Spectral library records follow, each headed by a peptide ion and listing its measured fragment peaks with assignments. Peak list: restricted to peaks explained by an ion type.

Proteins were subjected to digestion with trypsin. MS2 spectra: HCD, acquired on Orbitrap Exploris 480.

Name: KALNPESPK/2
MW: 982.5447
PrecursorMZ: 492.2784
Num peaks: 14
129.102 100 y1-H2O
130.086 9 y1-NH3
147.113 25 y1
183.113 6 b2-NH3
200.140 6 b2
226.155 4 y2-H2O
244.165 16 y2
331.199 7 y3
410.238 4 b4-NH3
483.760 4 prec-NH3²⁺
557.292 12 y5
671.335 6 y6
784.417 8 y7
855.461 14 y8
Match confidence: confident

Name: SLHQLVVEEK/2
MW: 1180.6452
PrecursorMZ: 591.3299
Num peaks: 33
110.071 100 H immonium
129.102 65 y1-H2O
130.086 30 y1-NH3
147.113 58 y1
173.128 39 a2
201.123 8 b2
229.118 8 internal VE
242.150 5 internal QL
258.145 40 y2-H2O
259.093 6 internal EE
266.125 25 internal HQ
276.155 37 y2
320.171 21 b3-H2O
338.182 36 b3
341.219 7 internal QLV
379.211 10 internal LHQ
387.187 19 y3-H2O
405.198 14 y3
466.241 23 b4
478.277 11 internal HQLV
491.271 58 y8²⁺
504.265 20 y4
518.282 6 b9²⁺
579.324 23 b5
603.333 13 y5
678.395 20 b6
716.417 26 y6
777.464 10 b7
826.467 8 y7-H2O
827.451 17 y7-NH3
844.475 30 y7
906.503 6 b8
981.535 14 y8
Match confidence: confident